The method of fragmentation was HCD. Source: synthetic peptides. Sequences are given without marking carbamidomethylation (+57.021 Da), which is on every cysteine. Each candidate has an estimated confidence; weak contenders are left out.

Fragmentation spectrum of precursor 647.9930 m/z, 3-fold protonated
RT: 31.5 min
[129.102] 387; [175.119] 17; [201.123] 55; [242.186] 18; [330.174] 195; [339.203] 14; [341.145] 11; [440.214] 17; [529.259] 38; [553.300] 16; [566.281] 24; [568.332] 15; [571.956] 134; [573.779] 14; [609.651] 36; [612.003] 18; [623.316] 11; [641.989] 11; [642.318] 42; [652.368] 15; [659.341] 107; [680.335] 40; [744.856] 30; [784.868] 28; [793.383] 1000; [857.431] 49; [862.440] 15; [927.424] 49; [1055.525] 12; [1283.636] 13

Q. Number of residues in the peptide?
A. The peptide is 16 residues long.

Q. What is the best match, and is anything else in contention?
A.
1) DLKPENVLVCDPACRR, 99%

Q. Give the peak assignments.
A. 793.383 y_13(2+); 330.174 y_5(2+); 571.956 y_14(3+); 659.341 y_5; 201.123 a_2; 857.431 y_14(2+); 642.318 b_11(2+); 680.335 y_11(2+); 529.259 y_13(3+); 609.651 y_15(3+); 744.856 y_12(2+); 784.868 y_13-NH3(2+); 566.281 b_5-NH3; 242.186 internal LK; 440.214 internal PENV; 175.119 y_1; 553.300 internal PENVL; 652.368 internal PENVLV; 339.203 b_3-H2O; 573.779 y_9(2+); 1283.636 b_11; 641.989 prec-H2O(3+); 623.316 y_10(2+); 341.145 internal PEN